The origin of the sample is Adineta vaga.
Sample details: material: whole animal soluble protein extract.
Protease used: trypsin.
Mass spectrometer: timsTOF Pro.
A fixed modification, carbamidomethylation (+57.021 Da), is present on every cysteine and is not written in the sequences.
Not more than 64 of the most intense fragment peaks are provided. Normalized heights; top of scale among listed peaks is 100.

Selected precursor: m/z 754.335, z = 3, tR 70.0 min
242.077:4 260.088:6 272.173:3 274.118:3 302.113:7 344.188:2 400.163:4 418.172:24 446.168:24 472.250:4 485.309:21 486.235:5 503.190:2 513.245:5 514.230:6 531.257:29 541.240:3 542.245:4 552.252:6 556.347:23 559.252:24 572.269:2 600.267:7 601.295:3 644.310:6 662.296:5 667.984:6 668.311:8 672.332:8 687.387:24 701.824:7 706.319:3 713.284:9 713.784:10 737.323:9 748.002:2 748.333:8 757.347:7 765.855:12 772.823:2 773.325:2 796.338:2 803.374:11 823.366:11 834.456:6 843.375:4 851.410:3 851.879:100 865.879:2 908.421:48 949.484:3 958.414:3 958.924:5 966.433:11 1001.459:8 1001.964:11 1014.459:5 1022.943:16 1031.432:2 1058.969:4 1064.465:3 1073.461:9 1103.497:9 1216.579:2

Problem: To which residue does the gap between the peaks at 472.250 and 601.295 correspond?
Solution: The observed gap, 129.045, agrees with the residue mass of glutamate (E), 129.043.

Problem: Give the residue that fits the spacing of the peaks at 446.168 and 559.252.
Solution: Spacing 113.084 -> leucine or isoleucine (L/I), residue mass 113.084.

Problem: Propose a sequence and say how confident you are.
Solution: GSDWLGDQDAIHYMAEEAPR
Reliability: 0.99

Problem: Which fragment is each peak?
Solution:
272.173 → y2
472.250 → y4
601.295 → y5
672.332 → y6
803.374 → y7
966.433 → y8
1103.497 → y9
552.252 → y9++
1216.579 → y10
644.310 → y11++
701.824 → y12++
765.855 → y13++
823.366 → y14++
851.879 → y15++
908.421 → y16++
1001.459 → y17++
1058.969 → y18++
706.319 → y18+++
260.088 → b3
446.168 → b4
559.252 → b5
757.347 → y13-NH3++
242.077 → b3-H2O
541.240 → b5-H2O
713.284 → b7-H2O
418.172 → a4
531.257 → a5
748.333 → precursor-H2O+++
274.118 → int(DW-CO)
302.113 → int(DW)
1001.964 → y17++ isotope
Likely interfering peptide: ITEWSHYYDDDFMAPQLK, charge 3, m/z 753.67; its peaks: y4 485.309, y5 556.347, y6 687.387, y7 834.456, y8 949.484